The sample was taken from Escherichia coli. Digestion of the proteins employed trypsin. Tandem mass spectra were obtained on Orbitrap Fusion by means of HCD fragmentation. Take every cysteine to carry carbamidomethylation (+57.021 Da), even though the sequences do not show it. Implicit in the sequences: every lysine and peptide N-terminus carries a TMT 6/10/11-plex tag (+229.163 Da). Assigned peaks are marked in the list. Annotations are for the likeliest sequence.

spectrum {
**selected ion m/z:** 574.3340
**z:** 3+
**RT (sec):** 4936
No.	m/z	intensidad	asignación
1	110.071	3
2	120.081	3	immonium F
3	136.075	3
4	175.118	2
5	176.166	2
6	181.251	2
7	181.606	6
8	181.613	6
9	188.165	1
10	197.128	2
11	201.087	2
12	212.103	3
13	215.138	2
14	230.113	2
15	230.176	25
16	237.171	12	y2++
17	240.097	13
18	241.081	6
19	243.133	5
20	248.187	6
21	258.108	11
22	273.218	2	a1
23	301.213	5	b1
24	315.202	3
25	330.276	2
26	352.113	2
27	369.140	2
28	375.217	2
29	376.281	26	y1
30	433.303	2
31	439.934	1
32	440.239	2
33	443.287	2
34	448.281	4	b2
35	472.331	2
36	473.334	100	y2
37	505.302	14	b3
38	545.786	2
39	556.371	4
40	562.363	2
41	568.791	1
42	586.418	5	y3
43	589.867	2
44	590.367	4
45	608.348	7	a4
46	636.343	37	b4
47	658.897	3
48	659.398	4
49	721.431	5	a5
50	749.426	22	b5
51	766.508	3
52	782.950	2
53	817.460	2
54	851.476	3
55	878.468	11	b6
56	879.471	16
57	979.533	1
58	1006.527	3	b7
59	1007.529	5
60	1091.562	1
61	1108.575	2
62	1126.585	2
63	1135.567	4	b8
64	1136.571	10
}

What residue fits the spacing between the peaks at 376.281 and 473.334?
The step is 97.053; proline (P) has residue mass 97.053 and matches it.

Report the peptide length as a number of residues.
The peptide has 11 residues.

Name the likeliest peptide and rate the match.
1) AFGMIEQEIPK (almost certain)

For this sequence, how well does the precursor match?
m/z calculated: 574.3285. Resulting error: +9.7 ppm.

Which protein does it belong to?
Curved DNA-binding protein (cbpA, Q7AFV7), residues 148 to 158.

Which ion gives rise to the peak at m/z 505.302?
Peak at m/z 505.302, assigned b3: the first 3 residues (AFG), charge 1+.

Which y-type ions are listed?
y1, y2 and y3.